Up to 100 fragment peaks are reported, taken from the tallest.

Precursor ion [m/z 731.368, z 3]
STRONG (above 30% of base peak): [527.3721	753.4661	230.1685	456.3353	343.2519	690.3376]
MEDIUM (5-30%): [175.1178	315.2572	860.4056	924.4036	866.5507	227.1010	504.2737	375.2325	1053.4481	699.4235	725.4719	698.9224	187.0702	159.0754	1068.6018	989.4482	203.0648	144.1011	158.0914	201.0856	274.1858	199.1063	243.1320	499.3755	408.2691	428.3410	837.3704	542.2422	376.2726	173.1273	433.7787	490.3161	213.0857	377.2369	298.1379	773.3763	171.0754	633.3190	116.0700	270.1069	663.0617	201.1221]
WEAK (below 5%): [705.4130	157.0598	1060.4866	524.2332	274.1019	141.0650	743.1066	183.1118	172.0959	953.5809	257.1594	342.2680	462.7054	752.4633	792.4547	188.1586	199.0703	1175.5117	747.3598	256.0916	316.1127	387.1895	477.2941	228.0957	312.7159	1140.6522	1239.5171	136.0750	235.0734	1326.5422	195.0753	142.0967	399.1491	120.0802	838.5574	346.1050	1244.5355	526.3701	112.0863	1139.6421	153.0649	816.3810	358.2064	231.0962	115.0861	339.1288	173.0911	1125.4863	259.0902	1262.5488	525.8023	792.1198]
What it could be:
1. [+229.1629]-LLAPELSDAESM[+15.9949]GEETVR, probability 99%
Modified residues: a TMT 6/10/11-plex tag on the N-terminus and oxidation on M12; Chemical formula: C89[13C]4H155N22[15N]O35S; Backbone bonds with an ion: 16 of 17; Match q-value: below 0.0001; Protein's organism: Rattus norvegicus
Interpreted peaks: immonium R-NH3 at 112.0863; y1-NH3 at 158.0914; int(DA-CO) at 159.0754; int(AE-CO) at 173.0911; int(LS-CO) at 173.1273; y1 at 175.1178; int(LS-H2O) at 183.1118; int(DA) at 187.0702; int(PE-CO) at 199.1063; int(AE) at 201.0856; int(LS) at 201.1221; int(SD) at 203.0648; int(ET-H2O) at 213.0857; int(PE) at 227.1010; intact tag at 230.1685; int(ET) at 231.0962; int(SM[+15.9949]) at 235.0734; int(EL) at 243.1320; int(SDA-H2O) at 256.0916; y2-NH3 at 257.1594; int(EE) at 259.0902; int(SDA) at 274.1019; y2 at 274.1858; int(APE) at 298.1379; a1 at 315.2572; int(DAE) at 316.1127; b1 at 343.2519; y3-NH3 at 358.2064; y3 at 375.2325; a2 at 428.3410; b2 at 456.3353; y8^2 at 462.7054; a3 at 499.3755; y4 at 504.2737; b3 at 527.3721; int(PELSD) at 542.2422; y5 at 633.3190; y6 at 690.3376; a5 at 725.4719; b5 at 753.4661; y7-CH4SO at 773.3763; y7 at 837.3704; a6 at 838.5574; y8-CH4SO at 860.4056; b6 at 866.5507; y8 at 924.4036; b7 at 953.5809; y9-CH4SO at 989.4482; y9 at 1053.4481; y10-CH4SO at 1060.4866; b8 at 1068.6018; b9 at 1139.6421; b9 iso1 at 1140.6522; y11-CH4SO at 1175.5117; y11 at 1239.5171; y12-CH4SO at 1262.5488; y12 at 1326.5422

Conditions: Organisms in this study: Mus musculus and Rattus norvegicus. The enzyme used for digestion was trypsin. Measurements were performed with Q Exactive HF as the instrument.